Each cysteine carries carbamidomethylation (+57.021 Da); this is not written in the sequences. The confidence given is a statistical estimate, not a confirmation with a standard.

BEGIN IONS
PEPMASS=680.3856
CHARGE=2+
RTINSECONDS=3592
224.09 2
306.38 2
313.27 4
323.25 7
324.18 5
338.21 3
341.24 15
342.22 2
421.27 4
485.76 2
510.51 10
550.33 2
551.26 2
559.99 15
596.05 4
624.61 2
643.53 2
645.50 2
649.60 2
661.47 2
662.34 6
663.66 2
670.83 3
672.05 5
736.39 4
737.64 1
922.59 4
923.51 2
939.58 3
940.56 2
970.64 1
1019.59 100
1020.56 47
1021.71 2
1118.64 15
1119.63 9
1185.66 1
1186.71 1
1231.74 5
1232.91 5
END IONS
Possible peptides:
* KIVPGESVEFVR	99%
Molecular formula: C62H102N16O18 | Calculated monoisotopic mass: 1358.7558 Da | Intensity explained: 81% | Cleavages seen: 7 of 11 | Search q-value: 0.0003 | Source protein: Peptide/nickel transport system substrate-binding protein (HNR31_003217, A0A7W0C114) | Position in protein: 250-261 | Stretches of unproven order: P4-E6, S7-V8, F10-V11
Peak annotations: 550.33 -> y4+ | 736.39 -> y6+ | 1019.59 -> y9+ | 510.51 -> y9++ | 1118.64 -> y10+ | 559.99 -> y10++ | 1231.74 -> y11+ | 341.24 -> b3+ | 939.58 -> b9+ | 1185.66 -> b11+ | 224.09 -> b2-H2O+ | 323.25 -> b3-H2O+ | 313.27 -> a3+ | 940.56 -> b9+ isotope | 1020.56 -> y9+ isotope | 1119.63 -> y10+ isotope | 1186.71 -> b11+ isotope | 1232.91 -> y11+ isotope

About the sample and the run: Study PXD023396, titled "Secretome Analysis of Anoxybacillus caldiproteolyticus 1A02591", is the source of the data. Sample source (organism): Thermaerobacillus caldiproteolyticus. The sample: strain: 1A02591; material: culture supernatant (secretome); medium: casein medium (0.3% casein, 0.2% yeast extract, artificial seawater, pH 7.5); time: 12 h growth at 55°C; extract: TCA/acetone precipitated proteins, trypsin digest; genome: JAEILW000000000. Protease: trypsin. Spectra were acquired by CID fragmentation; the instrument was LTQ Orbitrap Elite. The fragment scans are low resolution (about ±0.5 m/z).